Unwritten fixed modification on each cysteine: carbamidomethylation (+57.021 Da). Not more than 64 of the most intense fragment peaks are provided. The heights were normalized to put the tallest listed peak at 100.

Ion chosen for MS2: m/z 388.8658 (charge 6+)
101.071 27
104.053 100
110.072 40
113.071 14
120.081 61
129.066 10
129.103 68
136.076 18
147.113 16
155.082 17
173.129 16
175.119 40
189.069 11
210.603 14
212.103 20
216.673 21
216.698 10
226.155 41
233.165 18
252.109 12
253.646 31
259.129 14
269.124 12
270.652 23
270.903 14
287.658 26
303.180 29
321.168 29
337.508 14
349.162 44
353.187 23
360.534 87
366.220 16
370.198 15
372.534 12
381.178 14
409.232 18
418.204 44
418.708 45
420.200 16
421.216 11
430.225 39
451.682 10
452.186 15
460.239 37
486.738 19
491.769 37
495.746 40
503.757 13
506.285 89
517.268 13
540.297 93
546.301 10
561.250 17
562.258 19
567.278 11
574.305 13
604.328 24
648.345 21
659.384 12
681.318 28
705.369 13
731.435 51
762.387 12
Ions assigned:
y1 175.12
y3 409.23
y4 506.29
y4²⁺ 253.65
y6 731.44
y6²⁺ 366.22
y9²⁺ 491.77
y10²⁺ 540.30
y10³⁺ 360.53
y12²⁺ 604.33
y16³⁺ 517.27
b10²⁺ 418.71
b12²⁺ 495.75
b12-H2O²⁺ 486.74
int. GA-CO 101.07
int. GA 129.07
int. PG 155.08
int. GM 189.07
int. PGG 212.10
int. PK 226.16
int. GGH 252.11
int. PGGG 269.12
int. PGGH 349.16
imm. M 104.05
imm. H 110.07
Assignment: MPGGPKPGGGPGMGAPGGHPKPPHR
Chance of being right: 90%
Competing matches: n/a
Mass error: -0.7 ppm | Intensity explained: 53% | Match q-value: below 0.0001 | Residues the ladder does not order: M1-G9, P11-G12, G14-A15, G17-H19, P20-K21, P23-H24

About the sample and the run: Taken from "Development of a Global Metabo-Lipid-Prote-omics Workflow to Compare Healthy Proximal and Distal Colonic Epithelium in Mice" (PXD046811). Organism: Mus musculus. Conditions of this sample: genotype: wild type; health: healthy. Digestion protease: trypsin. MS/MS on Q Exactive HF-X, fragmentation by HCD.